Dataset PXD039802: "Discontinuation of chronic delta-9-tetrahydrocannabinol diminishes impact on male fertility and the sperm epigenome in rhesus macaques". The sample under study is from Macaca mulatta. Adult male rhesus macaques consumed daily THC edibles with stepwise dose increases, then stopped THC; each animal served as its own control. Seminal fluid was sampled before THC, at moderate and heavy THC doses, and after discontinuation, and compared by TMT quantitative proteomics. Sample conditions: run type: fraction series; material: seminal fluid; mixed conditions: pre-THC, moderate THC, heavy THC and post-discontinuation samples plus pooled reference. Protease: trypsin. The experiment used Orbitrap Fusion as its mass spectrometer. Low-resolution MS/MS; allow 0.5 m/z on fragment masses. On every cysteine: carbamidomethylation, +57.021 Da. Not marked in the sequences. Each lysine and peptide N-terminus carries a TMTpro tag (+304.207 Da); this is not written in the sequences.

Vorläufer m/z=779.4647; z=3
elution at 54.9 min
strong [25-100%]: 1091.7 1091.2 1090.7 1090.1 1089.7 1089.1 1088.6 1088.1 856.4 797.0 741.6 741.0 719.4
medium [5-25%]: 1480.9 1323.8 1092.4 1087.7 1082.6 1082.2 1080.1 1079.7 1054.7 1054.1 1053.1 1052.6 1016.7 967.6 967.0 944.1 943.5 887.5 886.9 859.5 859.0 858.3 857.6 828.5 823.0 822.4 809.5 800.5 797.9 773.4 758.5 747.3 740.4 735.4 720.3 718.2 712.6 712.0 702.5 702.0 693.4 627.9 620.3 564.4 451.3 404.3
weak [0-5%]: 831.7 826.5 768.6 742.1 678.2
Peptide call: VSEVHPEKEELK 99%
Mods: only the fixed ones
Calculated mass: 2335.3569 Da
Share of listed intensity explained: 36%
Bond coverage: 8 of 11
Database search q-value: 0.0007
Measured neutral mass: 2335.372 Da
Order taken from the database: S2-E3, P6-E7, K8-E9
Ion assignments:
b1: 404.3
y1: 451.3
y2: 564.4
b3: 620.3
y5++: 627.9
y3: 693.4
b4: 719.4
b4 13C: 720.3
y7++: 741.0
y8-H2O++: 800.5
y8++: 809.5
y4 or b9++: 822.4
a5: 828.5
b5: 856.4
b5 13C: 857.6
y9++: 859.0
b10++: 886.9
b11++: 943.5
y11++: 967.0
b7: 1082.6
y7: 1480.9